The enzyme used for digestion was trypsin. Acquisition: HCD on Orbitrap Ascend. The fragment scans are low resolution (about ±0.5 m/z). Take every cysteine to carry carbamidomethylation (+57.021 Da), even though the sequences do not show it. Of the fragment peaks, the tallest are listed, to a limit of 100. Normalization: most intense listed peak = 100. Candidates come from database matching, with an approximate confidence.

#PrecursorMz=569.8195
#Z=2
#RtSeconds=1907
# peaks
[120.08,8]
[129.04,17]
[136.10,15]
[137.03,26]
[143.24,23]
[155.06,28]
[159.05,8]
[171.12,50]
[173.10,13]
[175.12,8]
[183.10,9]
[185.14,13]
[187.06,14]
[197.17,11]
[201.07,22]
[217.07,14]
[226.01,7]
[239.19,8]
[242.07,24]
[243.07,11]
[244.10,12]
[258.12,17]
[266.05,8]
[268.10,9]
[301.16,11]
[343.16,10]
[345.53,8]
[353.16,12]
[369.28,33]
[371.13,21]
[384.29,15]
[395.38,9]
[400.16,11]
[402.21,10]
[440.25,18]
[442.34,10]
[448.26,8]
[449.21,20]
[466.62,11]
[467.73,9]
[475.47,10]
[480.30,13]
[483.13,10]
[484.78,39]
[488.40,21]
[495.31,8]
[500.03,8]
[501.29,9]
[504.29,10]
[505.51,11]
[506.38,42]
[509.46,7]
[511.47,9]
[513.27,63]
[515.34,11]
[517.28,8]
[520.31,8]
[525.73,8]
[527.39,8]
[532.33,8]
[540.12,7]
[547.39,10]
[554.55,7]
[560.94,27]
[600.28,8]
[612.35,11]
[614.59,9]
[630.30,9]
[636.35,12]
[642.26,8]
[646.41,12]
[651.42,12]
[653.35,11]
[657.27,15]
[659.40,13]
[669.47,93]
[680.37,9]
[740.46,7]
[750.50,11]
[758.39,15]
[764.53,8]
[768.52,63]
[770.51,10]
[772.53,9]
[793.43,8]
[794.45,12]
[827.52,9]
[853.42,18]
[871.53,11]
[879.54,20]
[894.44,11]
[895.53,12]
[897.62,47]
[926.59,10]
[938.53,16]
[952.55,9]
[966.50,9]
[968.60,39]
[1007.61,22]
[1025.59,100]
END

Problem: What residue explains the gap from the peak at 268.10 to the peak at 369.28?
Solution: Spacing 101.18 -> threonine (T), residue mass 101.05.

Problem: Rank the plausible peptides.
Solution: LGAEVYHTLK[Label:13C(6)15N(2)] 0.99

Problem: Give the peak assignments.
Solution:
ion	m/z
imm(Y)	136.10
a2	143.24
y1	155.06
b2	171.12
b3	242.07
y2	268.10
b4-H2O	353.16
y3	369.28
b4	371.13
y8++	484.78
y4	506.38
y9++	513.27
precursor-H2O++	560.94
y5-H2O	651.42
y5	669.47
y6-H2O	750.50
y6	768.52
b7	770.51
b8-H2O	853.42
b8	871.53
y7-H2O	879.54
y7	897.62
b9-H2O	966.50
y8	968.60
y9-H2O	1007.61
y9	1025.59

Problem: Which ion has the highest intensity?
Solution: Assignment for m/z 1025.59: y9, i.e. the last 9 residues (GAEVYHTLK), charge 1+.

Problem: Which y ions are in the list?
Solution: y1, y2, y3, y4, y5, y6, y7, y8 and y9.